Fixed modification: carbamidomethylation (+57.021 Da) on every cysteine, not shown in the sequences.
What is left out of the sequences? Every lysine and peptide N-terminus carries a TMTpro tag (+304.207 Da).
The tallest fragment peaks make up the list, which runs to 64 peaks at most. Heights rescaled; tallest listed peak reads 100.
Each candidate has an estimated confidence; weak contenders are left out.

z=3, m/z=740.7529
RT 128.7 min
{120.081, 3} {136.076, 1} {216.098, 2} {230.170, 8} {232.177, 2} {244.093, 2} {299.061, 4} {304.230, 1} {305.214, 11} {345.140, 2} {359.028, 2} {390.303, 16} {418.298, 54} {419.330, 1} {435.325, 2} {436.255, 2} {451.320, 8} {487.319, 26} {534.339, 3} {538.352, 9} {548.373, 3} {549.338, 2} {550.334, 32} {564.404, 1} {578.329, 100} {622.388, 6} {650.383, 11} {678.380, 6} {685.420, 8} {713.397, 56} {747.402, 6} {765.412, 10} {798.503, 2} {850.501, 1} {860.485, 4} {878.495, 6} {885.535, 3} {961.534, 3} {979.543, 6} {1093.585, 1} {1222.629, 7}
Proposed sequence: MLESITNELSLFSK 99%
Modifications: only the fixed ones | Calculated monoisotopic mass: 2219.2369 Da | Mass error: +0.0 ppm | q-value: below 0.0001 | Protein's organism: Mus musculus
Marked peaks: 451.32 = y1, 538.35 = y2, 685.42 = y3, 798.50 = y4, 885.54 = y5, 436.26 = b1, 549.34 = b2, 678.38 = b3, 765.41 = b4, 878.50 = b5, 979.54 = b6, 1093.59 = b7, 1222.63 = b8, 747.40 = b4-H2O, 860.49 = b5-H2O, 961.53 = b6-H2O, 650.38 = a3, 850.50 = a5, 345.14 = int TNE, 120.08 = imm F, 305.21 = tag ion

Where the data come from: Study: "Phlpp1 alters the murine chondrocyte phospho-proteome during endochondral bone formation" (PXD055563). Source species: Mus musculus. Experimental condition: material: chondrocytes; extract: total protein (unenriched); fraction: 05. The protein sample was treated with trypsin for digestion. The instrument in this experiment was Orbitrap Fusion Lumos.